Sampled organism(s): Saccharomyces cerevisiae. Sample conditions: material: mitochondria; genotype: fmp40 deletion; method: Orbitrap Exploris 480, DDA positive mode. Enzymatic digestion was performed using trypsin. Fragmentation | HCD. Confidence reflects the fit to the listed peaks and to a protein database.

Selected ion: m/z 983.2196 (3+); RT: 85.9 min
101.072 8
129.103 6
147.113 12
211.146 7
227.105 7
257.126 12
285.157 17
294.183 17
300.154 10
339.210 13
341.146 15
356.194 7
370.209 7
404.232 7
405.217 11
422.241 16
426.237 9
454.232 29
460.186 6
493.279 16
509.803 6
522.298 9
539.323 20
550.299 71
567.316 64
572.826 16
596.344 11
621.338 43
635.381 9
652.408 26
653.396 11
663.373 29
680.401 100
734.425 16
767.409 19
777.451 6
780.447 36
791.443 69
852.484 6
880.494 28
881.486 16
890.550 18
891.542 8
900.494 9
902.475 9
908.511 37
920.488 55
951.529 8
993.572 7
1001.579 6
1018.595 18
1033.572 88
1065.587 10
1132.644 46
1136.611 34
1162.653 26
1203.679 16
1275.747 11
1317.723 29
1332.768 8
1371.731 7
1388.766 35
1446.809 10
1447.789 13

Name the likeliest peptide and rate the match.
LPENLLPLQSGIGNIANAVIEGLAGAQFK
Chance of being right: 99%

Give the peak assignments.
m/z 101.072: imm Q
m/z 129.103: y1-H2O
m/z 147.113: y1
m/z 211.146: b2
m/z 227.105: internal-PE
m/z 257.126: internal-ANA
m/z 285.157: internal-IGN
m/z 294.183: y2
m/z 300.154: internal-IEG
m/z 341.146: internal-PEN
m/z 356.194: internal-GNIA
m/z 370.209: internal-IANA
m/z 404.232: y3-H2O
m/z 405.217: y3-NH3
m/z 422.241: y3
m/z 426.237: a4
m/z 454.232: b4
m/z 493.279: y4
m/z 539.323: a5
m/z 550.299: y5
m/z 567.316: b5
m/z 596.344: internal-PLQSGI
m/z 621.338: y6
m/z 652.408: a6
m/z 663.373: b6-NH3
m/z 680.401: b6
m/z 734.425: y7
m/z 777.451: b7
m/z 791.443: y8
m/z 890.550: b8
m/z 902.475: y9-H2O
m/z 920.488: y9
m/z 1001.579: b9-NH3
m/z 1018.595: b9
m/z 1033.572: y10
m/z 1132.644: y11
m/z 1162.653: b11
m/z 1203.679: y12
m/z 1275.747: b12
m/z 1317.723: y13
m/z 1332.768: b13
m/z 1371.731: y14-NH3
m/z 1388.766: y14
m/z 1446.809: b14